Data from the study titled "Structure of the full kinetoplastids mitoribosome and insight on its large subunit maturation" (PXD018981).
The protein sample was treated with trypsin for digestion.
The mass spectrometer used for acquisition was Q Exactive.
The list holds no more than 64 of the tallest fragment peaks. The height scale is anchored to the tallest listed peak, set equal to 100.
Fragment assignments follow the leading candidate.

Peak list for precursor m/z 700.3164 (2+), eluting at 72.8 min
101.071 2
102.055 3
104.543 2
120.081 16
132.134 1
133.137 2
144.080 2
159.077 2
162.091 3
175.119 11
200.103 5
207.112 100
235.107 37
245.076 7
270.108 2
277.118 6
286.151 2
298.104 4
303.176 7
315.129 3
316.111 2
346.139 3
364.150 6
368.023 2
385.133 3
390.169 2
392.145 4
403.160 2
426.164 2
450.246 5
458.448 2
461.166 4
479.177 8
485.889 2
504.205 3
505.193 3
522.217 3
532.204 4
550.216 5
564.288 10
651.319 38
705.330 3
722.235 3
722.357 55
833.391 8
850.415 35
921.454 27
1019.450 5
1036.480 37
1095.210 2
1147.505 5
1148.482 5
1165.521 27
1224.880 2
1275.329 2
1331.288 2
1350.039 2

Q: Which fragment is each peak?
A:
ion	m/z
y1 +R	175.119
y2 +Q	303.176
y3 +F	450.246
y4 +N	564.288
y5 +S	651.319
y6 +A	722.357
y7 +Q	850.415
y8 +A	921.454
y9 +D	1036.480
y10 +E	1165.521
b2 +SF	235.107
b3 +E	364.150
b4 +D	479.177
b5 +A	550.216
y2-NH3	286.151
y6-NH3	705.330
y7-NH3	833.391
y9-NH3	1019.450
y10-H2O	1147.505
b3-H2O	346.139
b4-H2O	461.166
b5-H2O	532.204
a2	207.112
a5	522.217
int AS	159.077
int AQ	200.103
int ED	245.076
int FE	277.118
int EDA-H2O	298.104
int DAQ	315.129
int EDA	316.111
int FED	392.145
Imm-Q	101.071
Imm-E	102.055
Imm-F	120.081

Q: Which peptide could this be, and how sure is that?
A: SFEDAQASNFQR (firm, 99%)

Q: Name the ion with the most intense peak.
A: m/z 207.112 is identified as a2, representing the first 2 residues (SF), charge 1+, minus CO.

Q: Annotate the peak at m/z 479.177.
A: mz=479.177; ion=b4; description=the first 4 residues (SFED), charge 1+